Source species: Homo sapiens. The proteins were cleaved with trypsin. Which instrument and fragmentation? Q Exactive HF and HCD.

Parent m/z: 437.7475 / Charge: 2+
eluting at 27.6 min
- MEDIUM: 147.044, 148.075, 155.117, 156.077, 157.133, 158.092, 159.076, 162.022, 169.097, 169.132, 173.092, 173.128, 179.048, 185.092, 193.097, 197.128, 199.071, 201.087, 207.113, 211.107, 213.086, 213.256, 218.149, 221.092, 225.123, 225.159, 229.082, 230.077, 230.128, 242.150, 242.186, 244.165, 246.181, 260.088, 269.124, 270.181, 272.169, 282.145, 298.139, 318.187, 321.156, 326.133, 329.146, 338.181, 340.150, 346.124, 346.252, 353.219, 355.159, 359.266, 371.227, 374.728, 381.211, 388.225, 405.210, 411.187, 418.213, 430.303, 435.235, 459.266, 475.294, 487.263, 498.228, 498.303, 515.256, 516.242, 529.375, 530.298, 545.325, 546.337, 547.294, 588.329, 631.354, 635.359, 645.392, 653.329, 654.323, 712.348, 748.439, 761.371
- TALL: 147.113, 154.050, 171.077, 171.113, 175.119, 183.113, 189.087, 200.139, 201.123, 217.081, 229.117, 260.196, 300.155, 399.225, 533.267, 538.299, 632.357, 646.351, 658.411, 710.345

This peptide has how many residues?
It has 8 residues.

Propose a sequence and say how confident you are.
* SEEVAVLK - 99%

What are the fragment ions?
189.087 [a2], 147.113 [y1], 217.081 [b2], 260.196 [y2], 658.411 [y6], 430.303 [y4], 529.375 [y5], 359.266 [y3], 346.124 [b3], 242.186 [y2-H2O], 199.071 [b2-H2O]

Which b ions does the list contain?
b2 and b3.